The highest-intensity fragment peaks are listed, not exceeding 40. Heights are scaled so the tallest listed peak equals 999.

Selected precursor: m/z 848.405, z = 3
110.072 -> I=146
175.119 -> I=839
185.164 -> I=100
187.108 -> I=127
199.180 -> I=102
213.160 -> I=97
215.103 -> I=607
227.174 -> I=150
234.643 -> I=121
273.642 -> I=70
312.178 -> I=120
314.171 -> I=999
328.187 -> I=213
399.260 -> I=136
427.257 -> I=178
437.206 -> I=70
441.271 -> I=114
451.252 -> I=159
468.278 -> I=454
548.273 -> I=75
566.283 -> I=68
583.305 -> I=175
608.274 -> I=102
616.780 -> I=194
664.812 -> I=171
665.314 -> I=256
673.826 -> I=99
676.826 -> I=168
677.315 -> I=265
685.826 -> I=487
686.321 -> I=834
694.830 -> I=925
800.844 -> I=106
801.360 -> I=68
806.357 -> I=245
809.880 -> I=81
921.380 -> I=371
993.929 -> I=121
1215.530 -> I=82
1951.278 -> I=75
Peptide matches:
  VDVLLAEADGGDPRGEGHGDDHRR - 0.90
Modified residues: none | Formula: C103H163N37O39 | Explained intensity: 73% | Bonds covered: 7 of 23 | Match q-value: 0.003 | Residues whose order the peaks leave open: V1-D2, L5-D12, P13-D20, H22-R23
Assignments:
  110.072 imm. H
  175.119 y(1)
  185.164 int VL-CO
  187.108 a(2)
  199.180 int LL-CO
  213.160 int VL
  215.103 b(2)
  227.174 int LL
  234.643 y(3)++
  314.171 b(3)
  328.187 int DVL
  399.260 a(4)
  427.257 b(4)
  441.271 int DVLL
  451.252 y(3)-NH3
  468.278 y(3)
  566.283 y(4)-NH3
  583.305 y(4)
  685.826 y(12)-H2O++
  686.321 y(12)-NH3++
  694.830 y(12)++
  993.929 y(19)-NH3++

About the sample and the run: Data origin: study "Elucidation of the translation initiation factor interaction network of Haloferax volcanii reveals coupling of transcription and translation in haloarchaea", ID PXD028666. The sample is from Haloferax volcanii. The study maps the protein-protein interaction network of archaeal translation initiation factors and RNA polymerase subunits in Haloferax volcanii. N-terminally His6-tagged baits were overproduced in deletion or wild-type strains, affinity isolated under high salt, and co-isolated proteins identified by LC-MS/MS, with DHFR-overproducing and empty-vector strains as negative controls, in three biological replicates. The sample: material: cytoplasmic extract, nickel affinity eluate; extract: His6-tag co-affinity isolation, tryptic digest. The sample was digested using trypsin. Instrument: LTQ Orbitrap Velos; fragmentation: HCD.